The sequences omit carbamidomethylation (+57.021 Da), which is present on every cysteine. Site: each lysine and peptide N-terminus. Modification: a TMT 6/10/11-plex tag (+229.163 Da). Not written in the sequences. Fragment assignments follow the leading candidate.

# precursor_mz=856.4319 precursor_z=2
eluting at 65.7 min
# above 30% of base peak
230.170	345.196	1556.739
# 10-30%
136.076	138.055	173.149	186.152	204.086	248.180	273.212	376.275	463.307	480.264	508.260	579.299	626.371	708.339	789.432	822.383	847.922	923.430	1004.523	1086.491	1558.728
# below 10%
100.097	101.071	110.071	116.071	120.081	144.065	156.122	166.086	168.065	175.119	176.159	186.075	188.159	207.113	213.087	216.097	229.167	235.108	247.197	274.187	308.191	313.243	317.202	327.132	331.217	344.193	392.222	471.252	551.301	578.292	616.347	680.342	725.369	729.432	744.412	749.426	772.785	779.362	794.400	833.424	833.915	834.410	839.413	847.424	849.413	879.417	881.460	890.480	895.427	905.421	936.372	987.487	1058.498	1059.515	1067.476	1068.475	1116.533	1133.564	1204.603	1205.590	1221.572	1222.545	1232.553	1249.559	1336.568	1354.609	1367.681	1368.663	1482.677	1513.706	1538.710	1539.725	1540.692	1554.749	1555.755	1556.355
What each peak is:
| m/z | ion |
|---|---|
| 376.275 | y1 +K |
| 463.307 | y2 +S |
| 626.371 | y3 +Y |
| 789.432 | y4 +Y |
| 890.480 | y5 +T |
| 1004.523 | y6 +N |
| 1133.564 | y7 +E |
| 1204.603 | y8 +A |
| 345.196 | b1 +D |
| 508.260 | b2 +Y |
| 579.299 | b3 +A |
| 708.339 | b4 +E |
| 822.383 | b5 +N |
| 923.430 | b6 +T |
| 1086.491 | b7 +Y |
| 1249.559 | b8 +Y |
| 987.487 | y6-NH3 |
| 1116.533 | y7-NH3 |
| 905.421 | b6-H2O |
| 1068.475 | b7-H2O |
| 317.202 | a1 |
| 480.264 | a2 |
| 551.301 | a3 |
| 680.342 | a4 |
| 1058.498 | a7 |
| 847.424 | precursor-H2O++ |
| 847.922 | precursor-NH3++ |
| 207.113 | int(YA-CO) |
| 216.097 | int(NT) |
| 235.108 | int(YA) |
| 327.132 | int(YY) |
| 136.076 | immonium Y |
| 230.170 | cleaved tag |
Matches:
- DYAENTYYSK 0.99
Elemental formula: C72[13C]8H116N14[15N]2O25
Mass error: -0.8 ppm
Explained intensity: 59%
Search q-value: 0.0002
Neutral mass: 1710.849 Da

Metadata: Sampled organism(s): Equus caballus. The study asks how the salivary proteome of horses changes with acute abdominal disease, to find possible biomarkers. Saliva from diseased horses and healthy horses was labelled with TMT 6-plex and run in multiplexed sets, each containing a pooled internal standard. Recorded for this sample: material: saliva; mixed conditions: acute abdominal disease and healthy horses with pooled internal standard. Proteins were digested with trypsin. Which instrument? Q Exactive Plus.